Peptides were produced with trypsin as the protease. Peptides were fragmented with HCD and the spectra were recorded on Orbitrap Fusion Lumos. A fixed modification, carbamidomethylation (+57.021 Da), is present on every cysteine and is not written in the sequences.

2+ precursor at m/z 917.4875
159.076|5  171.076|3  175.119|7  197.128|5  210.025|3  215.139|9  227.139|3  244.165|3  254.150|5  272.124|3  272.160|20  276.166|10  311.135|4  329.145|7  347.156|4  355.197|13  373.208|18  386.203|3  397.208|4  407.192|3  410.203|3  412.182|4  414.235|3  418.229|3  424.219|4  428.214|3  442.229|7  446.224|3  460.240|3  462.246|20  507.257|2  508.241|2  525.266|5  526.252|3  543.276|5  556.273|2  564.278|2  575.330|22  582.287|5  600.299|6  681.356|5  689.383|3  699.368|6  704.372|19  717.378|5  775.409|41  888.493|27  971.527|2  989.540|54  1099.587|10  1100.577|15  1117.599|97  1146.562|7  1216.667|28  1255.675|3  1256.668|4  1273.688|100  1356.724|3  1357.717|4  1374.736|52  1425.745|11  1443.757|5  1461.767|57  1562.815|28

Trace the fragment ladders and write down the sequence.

The neutral mass of the precursor (m/z 917.4875, 2+) is 1832.960 Da.

y ions, from the C-terminus, starting at water plus a proton (19.018):
y1 175.119: +156.101 = R
y2 276.166: +101.047 = T
y3 462.246: +186.080 = W
y4 575.330: +113.084 = L/I
y5 704.372: +129.042 = E
y6 775.409: +71.037 = A
y7 888.493: +113.084 = L/I
y8 989.540: +101.047 = T
y9 1117.599: +128.059 = Q
y10 1216.667: +99.068 = V
y11 1273.688: +57.021 = G
y12 1374.736: +101.048 = T
y13 1461.767: +87.031 = S
y14 1562.815: +101.048 = T
MH+ exceeds the last y ion by 271.15, corresponding to a gap that this step does not resolve

Here is the b series, read from the N-terminus and starting from a proton (1.007):
b2 159.076: +158.069 = a mass that would fit A + S, or G + T
b3 272.160: +113.084 = L/I
b4 373.208: +101.048 = T
b5 460.240: +87.032 = S
b? 717.378: +257.138 = a mass that would fit E + K, or R + T

Combined: <158.069>LTSTGVQTLAELWTR. These steps give only the mass of each gap. L stands for leucine or isoleucine, which have the same mass.

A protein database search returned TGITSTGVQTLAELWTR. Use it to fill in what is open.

158.069 Da is TG, whose residues add up to 158.069.
The peptide's calculated mass is 1832.963 Da.

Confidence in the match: 0.99
Interpreted peaks:
mz,ion
159.076,b2
175.119,y1
197.128,internal IT-H2O
215.139,internal IT
244.165,a3
254.150,b3-H2O
272.160,b3
276.166,y2
347.156,internal TSTG
355.197,b4-H2O
373.208,b4
386.203,internal TGVQ
414.235,internal QTLA
442.229,b5-H2O
460.240,b5
462.246,y3
543.276,b6-H2O
575.330,y4
600.299,b7-H2O
689.383,a8
699.368,b8-H2O
704.372,y5
717.378,b8
775.409,y6
888.493,y7
971.527,y8-H2O
989.540,y8
1099.587,y9-H2O
1100.577,y9-NH3
1117.599,y9
1216.667,y10
1255.675,y11-H2O
1256.668,y11-NH3
1273.688,y11
1356.724,y12-H2O
1357.717,y12-NH3
1374.736,y12
1443.757,y13-H2O
1461.767,y13
1562.815,y14